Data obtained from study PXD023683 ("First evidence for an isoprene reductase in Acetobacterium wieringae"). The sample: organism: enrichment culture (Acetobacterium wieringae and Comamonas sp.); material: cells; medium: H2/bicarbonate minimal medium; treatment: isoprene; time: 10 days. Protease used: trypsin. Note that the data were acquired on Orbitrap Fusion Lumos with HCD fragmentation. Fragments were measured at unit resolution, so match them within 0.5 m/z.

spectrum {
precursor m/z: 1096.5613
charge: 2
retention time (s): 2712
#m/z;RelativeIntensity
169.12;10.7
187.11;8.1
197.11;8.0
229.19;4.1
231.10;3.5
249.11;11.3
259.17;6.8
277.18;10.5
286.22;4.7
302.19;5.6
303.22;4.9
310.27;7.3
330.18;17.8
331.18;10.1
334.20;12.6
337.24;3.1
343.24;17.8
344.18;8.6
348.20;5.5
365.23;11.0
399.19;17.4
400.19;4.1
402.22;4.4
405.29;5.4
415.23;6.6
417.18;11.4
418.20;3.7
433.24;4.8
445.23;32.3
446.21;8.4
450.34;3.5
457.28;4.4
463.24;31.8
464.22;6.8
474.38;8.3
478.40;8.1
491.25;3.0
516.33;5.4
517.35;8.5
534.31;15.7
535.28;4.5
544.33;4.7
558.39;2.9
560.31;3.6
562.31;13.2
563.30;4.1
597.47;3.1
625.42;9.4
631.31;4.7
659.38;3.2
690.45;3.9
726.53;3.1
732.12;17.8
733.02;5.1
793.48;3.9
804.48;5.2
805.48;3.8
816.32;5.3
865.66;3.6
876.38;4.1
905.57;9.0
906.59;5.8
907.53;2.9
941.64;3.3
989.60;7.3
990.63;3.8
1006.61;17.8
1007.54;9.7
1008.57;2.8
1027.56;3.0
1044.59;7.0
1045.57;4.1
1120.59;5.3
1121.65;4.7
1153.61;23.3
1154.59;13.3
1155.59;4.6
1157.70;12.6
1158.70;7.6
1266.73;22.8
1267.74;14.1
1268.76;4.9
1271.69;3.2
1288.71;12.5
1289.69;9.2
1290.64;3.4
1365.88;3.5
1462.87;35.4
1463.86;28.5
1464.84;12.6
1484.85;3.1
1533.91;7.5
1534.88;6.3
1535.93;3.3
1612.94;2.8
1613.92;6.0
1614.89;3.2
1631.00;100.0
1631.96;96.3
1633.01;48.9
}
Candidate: EFADVPAPVLFTTNCIMPVK, 99%
Modifications: none
Chemical formula: C101H158N22O28S2
Error: +1.1 ppm
Intensity explained: 63%
Bond coverage: 15 of 19
Stretches of unproven order: E1-F2, C15-I16, P18-K20
Fragment matches: y2-17 (229.19), a2 (249.11), b2-18 (259.17), b2 (277.18), b3-18 (330.18), y3 (343.24), b3 (348.20), b4-18 (445.23), b4-18 13C (446.21), y4-17 (457.28), b4 (463.24), b4 13C (464.22), y4 (474.38), a5 (534.31), b5-18 (544.33), b5 (562.31), b5 13C (563.30), a6 (631.31), b6 (659.38), y6 (690.45), y13^2 (732.12), y7 (804.48), y16^2 (865.66), y8 (905.57), y8 13C (906.59), y9-17 (989.60), y9-17 13C (990.63), y9 (1006.61), y9 13C (1007.54), y10 (1153.61), y10 13C (1154.59), y11 (1266.73), y11 13C (1267.74), y12 (1365.88), y13 (1462.87), y13 13C (1463.86), b14-18 (1484.85), y14 (1533.91), y14 13C (1534.88), y15-18 (1612.94), y15-17 (1613.92), y15-17 13C (1614.89), y15 (1631.00), y15 13C (1631.96)